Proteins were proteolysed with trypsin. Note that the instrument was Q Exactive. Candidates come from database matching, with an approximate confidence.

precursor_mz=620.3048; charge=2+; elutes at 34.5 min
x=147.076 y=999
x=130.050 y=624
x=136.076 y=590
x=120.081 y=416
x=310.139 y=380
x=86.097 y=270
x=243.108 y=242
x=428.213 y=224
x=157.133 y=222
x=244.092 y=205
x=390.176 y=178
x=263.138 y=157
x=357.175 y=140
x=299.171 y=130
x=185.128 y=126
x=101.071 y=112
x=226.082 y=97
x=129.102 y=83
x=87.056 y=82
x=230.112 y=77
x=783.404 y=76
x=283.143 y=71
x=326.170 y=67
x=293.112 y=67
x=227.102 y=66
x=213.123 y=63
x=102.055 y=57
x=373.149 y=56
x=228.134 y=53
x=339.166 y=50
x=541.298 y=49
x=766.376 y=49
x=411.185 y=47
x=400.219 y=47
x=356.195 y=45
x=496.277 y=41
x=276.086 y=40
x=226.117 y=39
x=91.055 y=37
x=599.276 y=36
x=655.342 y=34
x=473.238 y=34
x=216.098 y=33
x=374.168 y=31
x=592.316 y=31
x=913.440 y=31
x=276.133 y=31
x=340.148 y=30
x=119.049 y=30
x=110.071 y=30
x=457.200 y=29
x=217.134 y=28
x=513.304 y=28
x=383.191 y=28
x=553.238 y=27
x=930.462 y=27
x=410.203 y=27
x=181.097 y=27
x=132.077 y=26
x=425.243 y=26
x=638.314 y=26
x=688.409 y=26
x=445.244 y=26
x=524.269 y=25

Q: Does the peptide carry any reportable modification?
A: Nope.

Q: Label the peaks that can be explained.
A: 147.076 -> y1 | 310.139 -> y2 | 185.128 -> b2 | 299.171 -> b3 | 428.213 -> b4 | 541.298 -> b5 | 655.342 -> b6 | 783.404 -> b7 | 930.462 -> b8 | 130.050 -> y1-NH3 | 293.112 -> y2-NH3 | 410.203 -> b4-H2O | 411.185 -> b4-NH3 | 524.269 -> b5-NH3 | 638.314 -> b6-NH3 | 766.376 -> b7-NH3 | 913.440 -> b8-NH3 | 157.133 -> a2 | 400.219 -> a4 | 513.304 -> a5 | 216.098 -> int. NE-CO | 226.082 -> int. NE-H2O | 228.134 -> int. LN | 243.108 -> int. NQ | 244.092 -> int. NE | 276.133 -> int. QF | 339.166 -> int. LNE-H2O | 356.195 -> int. INQ | 357.175 -> int. LNE | 390.176 -> int. NQF | 553.238 -> int. NQFY | 86.097 -> L/I immonium | 87.056 -> N immonium | 101.071 -> Q immonium | 102.055 -> E immonium | 120.081 -> F immonium | 136.076 -> Y immonium

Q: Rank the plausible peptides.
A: ALNEINQFYQ
Chance of being right: 99%
Other candidates: none found

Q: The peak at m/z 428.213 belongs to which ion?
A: Peak m/z 428.213 -> b4: the first 4 residues (ALNE), charge 1+.

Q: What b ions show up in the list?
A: b2, b3, b4, b5, b6, b7 and b8.

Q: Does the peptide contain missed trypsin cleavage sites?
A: Zero.

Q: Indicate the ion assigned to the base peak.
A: m/z 147.076 represents y1, namely the last residue (Q), charge 1+.